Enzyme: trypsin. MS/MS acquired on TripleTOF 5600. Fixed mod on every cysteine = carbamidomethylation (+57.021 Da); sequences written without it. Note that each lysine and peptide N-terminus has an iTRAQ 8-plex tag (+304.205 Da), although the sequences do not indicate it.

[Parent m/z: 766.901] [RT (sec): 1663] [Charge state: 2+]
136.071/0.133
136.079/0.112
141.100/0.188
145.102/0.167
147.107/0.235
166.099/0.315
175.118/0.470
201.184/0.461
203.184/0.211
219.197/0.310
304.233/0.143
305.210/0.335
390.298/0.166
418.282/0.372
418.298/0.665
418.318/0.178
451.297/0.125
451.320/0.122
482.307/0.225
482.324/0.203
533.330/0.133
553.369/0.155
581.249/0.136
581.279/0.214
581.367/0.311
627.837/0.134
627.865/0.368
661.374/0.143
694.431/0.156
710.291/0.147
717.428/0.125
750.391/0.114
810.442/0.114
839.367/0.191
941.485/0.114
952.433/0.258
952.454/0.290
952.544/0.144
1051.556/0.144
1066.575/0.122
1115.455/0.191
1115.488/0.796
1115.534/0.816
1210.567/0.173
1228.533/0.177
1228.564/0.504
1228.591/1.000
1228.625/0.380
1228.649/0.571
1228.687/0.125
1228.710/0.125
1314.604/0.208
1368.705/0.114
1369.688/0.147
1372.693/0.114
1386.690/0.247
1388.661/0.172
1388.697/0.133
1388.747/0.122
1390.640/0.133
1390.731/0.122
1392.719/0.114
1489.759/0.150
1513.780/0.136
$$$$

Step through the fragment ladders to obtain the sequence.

Charge 2+ and m/z 766.901 put the neutral mass of the precursor at 1531.787 Da.

y ions in order from the C-terminus, measured from water plus a proton (19.018):
y1 175.118: +156.100 = R
y 581.279: +406.161 = a stretch that the mass alone does not identify
y 839.367: +258.088 = perhaps E + E
y 952.433: +113.066 = L/I
y 1115.488: +163.055 = Y
Remainder from the last y ion to MH+: 417.31 = L/I with the terminal +304.21

Take a proton (1.007) as the start and read the b series from the N-terminus:
b1 418.298: +417.291 = L/I with the terminal +304.21
b2 581.367: +163.069 = Y
b 952.544: +371.177 = a stretch that the mass alone does not identify
b 1066.575: +114.031 = N
How far from the last b ion to MH+ minus water? 448.21 = a stretch that the mass alone does not identify

Across the two ladders, b 1066.575 to the complement of y 175.118: 292.11 = a mass that would fit E + Y

The steps fix LYL[258.088 Da]N[292.11 Da]R, where a mass stands for residues that they leave open. L is written for L/I.

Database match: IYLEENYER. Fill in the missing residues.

EE accounts for the 258.088 gap (calc. 258.085).
YE accounts for the 292.11 gap (calc. 292.106).
The peptide's calculated mass is 1531.783 Da.

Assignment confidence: confident
Fragment ions: y1 175.118 | a1 390.298 | b1 418.298 | a2 553.369 | y4 581.279 | b2 581.367 | b3 694.431 | y6 839.367 | y7 952.433 | b5 952.544 | b6 1066.575 | y8 1115.488